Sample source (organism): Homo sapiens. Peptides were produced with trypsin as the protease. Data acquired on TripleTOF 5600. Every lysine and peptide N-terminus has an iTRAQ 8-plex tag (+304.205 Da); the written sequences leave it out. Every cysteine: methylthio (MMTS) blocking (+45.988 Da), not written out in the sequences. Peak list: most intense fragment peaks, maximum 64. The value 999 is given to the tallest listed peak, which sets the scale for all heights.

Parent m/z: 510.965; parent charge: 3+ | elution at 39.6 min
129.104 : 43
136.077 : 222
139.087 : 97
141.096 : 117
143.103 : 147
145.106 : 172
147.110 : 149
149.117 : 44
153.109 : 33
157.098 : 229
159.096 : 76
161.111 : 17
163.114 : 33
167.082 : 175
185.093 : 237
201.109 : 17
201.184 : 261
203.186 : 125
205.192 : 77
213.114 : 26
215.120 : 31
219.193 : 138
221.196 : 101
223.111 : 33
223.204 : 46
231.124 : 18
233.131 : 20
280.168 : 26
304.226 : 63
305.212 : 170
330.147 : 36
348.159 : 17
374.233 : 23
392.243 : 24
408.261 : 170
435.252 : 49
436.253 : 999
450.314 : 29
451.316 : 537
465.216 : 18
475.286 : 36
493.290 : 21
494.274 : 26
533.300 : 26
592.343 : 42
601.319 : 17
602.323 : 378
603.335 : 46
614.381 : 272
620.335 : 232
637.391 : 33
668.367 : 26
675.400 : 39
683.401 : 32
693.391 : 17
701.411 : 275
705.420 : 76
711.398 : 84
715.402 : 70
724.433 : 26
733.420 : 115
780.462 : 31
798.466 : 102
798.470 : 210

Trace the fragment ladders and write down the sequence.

With a charge of 3+, the precursor at m/z 510.965 amounts to 1529.873 Da as a neutral molecule.

For the y series, read from the C-terminus and start from water plus a proton (19.018):
y1 451.316: +432.298 = K(+304.21)
y2 614.381: +163.065 = Y
y3 701.411: +87.030 = S
y4 798.466: +97.055 = P
Step from the last y ion to MH+: 732.41 = a stretch of undetermined residues

b ions: N-terminus first, starting mass one proton (1.007):
b1 436.253: +435.246 = M with the terminal +304.21
b2 533.300: +97.047 = P
b3 620.335: +87.035 = S
b4 733.420: +113.085 = L/I

The matched sequence, MPSLPSYK, has a theoretical mass of 1529.874 Da. The ladders do not distinguish L from I.

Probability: 0.99
Assigned peaks: 136.077 immonium Y, 157.098 internal PS-CO, 167.082 internal PS-H2O, 185.093 internal PS, 305.212 tag ion, 408.261 a1, 436.253 b1, 451.316 y1, 533.300 b2, 592.343 a3, 602.323 b3-H2O, 614.381 y2, 620.335 b3, 683.401 y3-H2O, 701.411 y3, 705.420 a4, 715.402 b4-H2O, 733.420 b4, 780.462 y4-H2O, 798.466 y4